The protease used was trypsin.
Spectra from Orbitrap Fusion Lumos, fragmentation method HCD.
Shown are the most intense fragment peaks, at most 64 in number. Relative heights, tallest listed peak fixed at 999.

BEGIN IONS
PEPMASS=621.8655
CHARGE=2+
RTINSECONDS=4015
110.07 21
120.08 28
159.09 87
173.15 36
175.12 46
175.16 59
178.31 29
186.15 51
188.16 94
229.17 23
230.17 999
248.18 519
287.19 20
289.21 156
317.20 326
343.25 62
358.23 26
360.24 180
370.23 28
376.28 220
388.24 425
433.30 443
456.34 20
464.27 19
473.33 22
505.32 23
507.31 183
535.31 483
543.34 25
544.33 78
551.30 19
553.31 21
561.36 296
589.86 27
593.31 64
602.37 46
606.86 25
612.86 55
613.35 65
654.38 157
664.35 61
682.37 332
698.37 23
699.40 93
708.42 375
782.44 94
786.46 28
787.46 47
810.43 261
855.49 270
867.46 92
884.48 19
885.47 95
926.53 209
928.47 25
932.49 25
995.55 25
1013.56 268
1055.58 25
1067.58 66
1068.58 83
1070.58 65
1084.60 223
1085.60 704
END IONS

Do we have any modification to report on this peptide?
Yes, modified as follows: a TMT 6/10/11-plex tag on the N-terminus and a TMT 6/10/11-plex tag on K7.

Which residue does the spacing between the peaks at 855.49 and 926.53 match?
Gap of 71.04 observed, consistent with residue mass 71.04 for alanine (A).

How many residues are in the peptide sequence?
Length: 7 residues.

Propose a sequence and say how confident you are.
[TMT6plex]-SAFFQGK[TMT6plex] (firm, 99%)

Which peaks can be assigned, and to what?
mz,ion
120.08,imm(F)
230.17,tag ion
289.21,a1
317.20,b1
360.24,a2
370.23,b2-H2O
376.28,y1
388.24,b2
433.30,y2
507.31,a3
535.31,b3
543.34,y3-H2O
544.33,y3-NH3
561.36,y3
612.86,precursor-H2O++
613.35,precursor-NH3++
654.38,a4
682.37,b4
708.42,y4
782.44,a5
810.43,b5
855.49,y5
867.46,b6
926.53,y6

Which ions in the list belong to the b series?
b1, b2, b3, b4, b5 and b6.

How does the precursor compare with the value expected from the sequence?
The error is -0.8 ppm relative to the theoretical m/z of 621.8660.